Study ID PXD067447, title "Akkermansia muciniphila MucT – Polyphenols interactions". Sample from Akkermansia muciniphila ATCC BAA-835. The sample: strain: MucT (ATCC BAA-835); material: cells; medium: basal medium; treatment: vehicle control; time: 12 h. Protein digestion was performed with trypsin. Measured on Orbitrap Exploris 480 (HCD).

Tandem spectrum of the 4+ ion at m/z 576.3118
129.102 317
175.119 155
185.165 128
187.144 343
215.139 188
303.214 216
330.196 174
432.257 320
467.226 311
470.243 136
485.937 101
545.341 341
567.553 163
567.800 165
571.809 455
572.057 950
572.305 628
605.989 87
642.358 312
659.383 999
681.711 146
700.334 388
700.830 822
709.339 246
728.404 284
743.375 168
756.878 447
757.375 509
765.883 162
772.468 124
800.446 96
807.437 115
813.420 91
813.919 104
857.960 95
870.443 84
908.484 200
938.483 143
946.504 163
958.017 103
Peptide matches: {"QMKVTDETVRNDLINLEKR": "99%"}
Molecular formula: C96H168N30O33S
Calculated mass: 2301.2111 Da
Error: +3.0 ppm
Protein's organism: Akkermansia muciniphila
Observed mass: 2301.218 Da
Order not shown by the fragments: Q1-M2, E7-T8, V9-D12
Fragment assignments: 175.119 [y1], 303.214 [y2], 330.196 [y5²⁺], 432.257 [y3], 467.226 [b8²⁺], 470.243 [b4-NH3], 545.341 [y4], 571.809 [p-H2O⁴⁺], 572.057 [p-NH3⁴⁺], 572.305 [y14³⁺], 605.989 [y15³⁺], 642.358 [y5-NH3], 659.383 [y5], 681.711 [y17³⁺], 700.334 [b12-H2O²⁺], 700.830 [b12-NH3²⁺], 709.339 [b12²⁺], 756.878 [b13-H2O²⁺], 757.375 [b13-NH3²⁺], 765.883 [b13²⁺], 772.468 [y6], 800.446 [y13²⁺], 813.420 [b14-H2O²⁺], 813.919 [b14-NH3²⁺], 857.960 [y14²⁺], 870.443 [b15-H2O²⁺], 908.484 [y15²⁺], 958.017 [y16²⁺]